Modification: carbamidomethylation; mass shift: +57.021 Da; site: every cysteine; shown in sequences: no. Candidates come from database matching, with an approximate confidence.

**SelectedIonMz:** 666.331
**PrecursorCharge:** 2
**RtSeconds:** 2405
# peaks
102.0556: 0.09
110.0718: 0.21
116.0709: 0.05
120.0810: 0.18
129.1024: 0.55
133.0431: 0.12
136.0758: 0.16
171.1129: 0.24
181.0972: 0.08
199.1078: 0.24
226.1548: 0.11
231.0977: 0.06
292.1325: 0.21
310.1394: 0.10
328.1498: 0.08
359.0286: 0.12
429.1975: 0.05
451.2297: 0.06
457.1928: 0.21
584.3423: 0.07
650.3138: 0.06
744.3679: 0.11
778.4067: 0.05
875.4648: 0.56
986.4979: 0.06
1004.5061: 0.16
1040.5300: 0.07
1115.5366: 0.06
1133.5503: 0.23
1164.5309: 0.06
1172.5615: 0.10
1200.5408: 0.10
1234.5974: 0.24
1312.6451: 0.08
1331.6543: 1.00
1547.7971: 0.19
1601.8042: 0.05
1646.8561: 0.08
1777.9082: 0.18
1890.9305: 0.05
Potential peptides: {"PTEEPKLGSTCL": "secure"}
Intensity explained: 64%
Backbone bonds with an ion: 7 of 11
Measured neutral mass: 1330.647 Da
Identified fragments:
ion	m/z
immonium E	102.06
immonium C(cam)	133.04
a_2	171.11
b_2-H2O	181.10
b_2	199.11
internal-PK	226.15
internal-TE	231.10
y_2	292.13
b_3-H2O	310.14
b_3	328.15
a_4	429.20
b_4	457.19
internal-PKLGST	584.34
y_6	650.31
y_7	778.41
y_8	875.46
y_9-H2O	986.50
y_9	1004.51
b_10	1040.53
y_10-H2O	1115.54
y_10	1133.55
y_11	1234.60
precursor	1331.65

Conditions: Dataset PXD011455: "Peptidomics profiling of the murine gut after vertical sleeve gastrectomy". Taxon: Mus musculus. Sample details: extract: 80% acetonitrile supernatant, HLB solid phase extraction, reduced and alkylated peptides. Keep in mind that nobody digested this sample with a protease before measuring it. The mass spectrometer used for acquisition was Q Exactive.